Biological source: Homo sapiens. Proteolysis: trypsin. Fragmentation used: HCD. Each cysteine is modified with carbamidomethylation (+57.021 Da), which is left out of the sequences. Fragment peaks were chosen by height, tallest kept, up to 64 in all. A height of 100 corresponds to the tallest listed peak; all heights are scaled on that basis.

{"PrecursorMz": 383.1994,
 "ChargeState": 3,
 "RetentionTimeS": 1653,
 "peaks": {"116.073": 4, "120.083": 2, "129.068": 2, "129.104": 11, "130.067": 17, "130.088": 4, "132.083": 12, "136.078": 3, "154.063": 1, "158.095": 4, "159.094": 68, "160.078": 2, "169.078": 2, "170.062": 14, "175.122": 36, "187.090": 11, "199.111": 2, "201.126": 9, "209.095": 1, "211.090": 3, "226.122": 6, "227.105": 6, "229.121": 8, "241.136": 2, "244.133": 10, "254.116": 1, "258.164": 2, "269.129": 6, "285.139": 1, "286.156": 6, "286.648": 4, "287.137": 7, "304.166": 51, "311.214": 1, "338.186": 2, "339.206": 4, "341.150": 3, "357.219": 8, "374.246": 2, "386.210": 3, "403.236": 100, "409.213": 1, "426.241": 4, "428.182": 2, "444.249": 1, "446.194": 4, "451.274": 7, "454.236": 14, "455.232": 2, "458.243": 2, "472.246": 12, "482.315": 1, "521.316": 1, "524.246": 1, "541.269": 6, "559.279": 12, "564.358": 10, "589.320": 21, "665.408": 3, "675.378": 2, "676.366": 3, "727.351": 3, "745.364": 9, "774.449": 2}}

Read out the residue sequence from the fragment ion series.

The precursor has m/z 383.1994 and charge 3+, which gives a neutral mass of 1146.576 Da.

Series: y; read from: C-terminus; start: water plus a proton (19.018):
y1 175.122: +156.104 = R
y2 304.166: +129.044 = E
y3 403.236: +99.070 = V
y4 589.320: +186.084 = W
From the final y ion to the whole peptide (MH+): 558.26 = residues not identified by this step

From the N-terminus, the b series, with one proton (1.007) as its origin:
b2 244.133: +243.126 = a gap that could be D + K, or R + S
b3 357.219: +113.086 = L/I
b4 472.246: +115.027 = possibly D
b5 559.279: +87.033 = S
b6 745.364: +186.085 = W
Beyond the last b ion, up to the whole peptide (MH+, less water): 384.21 = residues not identified by this step

Putting the steps together: <243.126>L<115.027>SWVER. This is not a full sequence. Any L could be I.

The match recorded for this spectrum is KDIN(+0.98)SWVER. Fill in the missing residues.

KD accounts for the 243.126 gap (calc. 243.122).
N(+0.98) accounts for the 115.027 gap (calc. 115.027).
Its calculated mass is 1146.567 Da, and the precursor gives 1146.576.

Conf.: 0.99
Explained peaks: 403.236 is y3; 159.094 is Imm-W; 304.166 is y2; 175.122 is y1; 589.320 is y4; 454.236 is b4-H2O; 559.279 is b5; 472.246 is b4; 244.133 is b2; 201.126 is int. DI-CO; 745.364 is b6; 357.219 is b3; 229.121 is int. DI; 287.137 is y2-NH3; 286.156 is y2-H2O; 226.122 is b2-H2O; 541.269 is b5-H2O; 227.105 is b2-NH3; 158.095 is y1-NH3; 286.648 is y4-NH3²⁺; 339.206 is b3-H2O; 727.351 is b6-H2O; 386.210 is y3-NH3; 444.249 is a4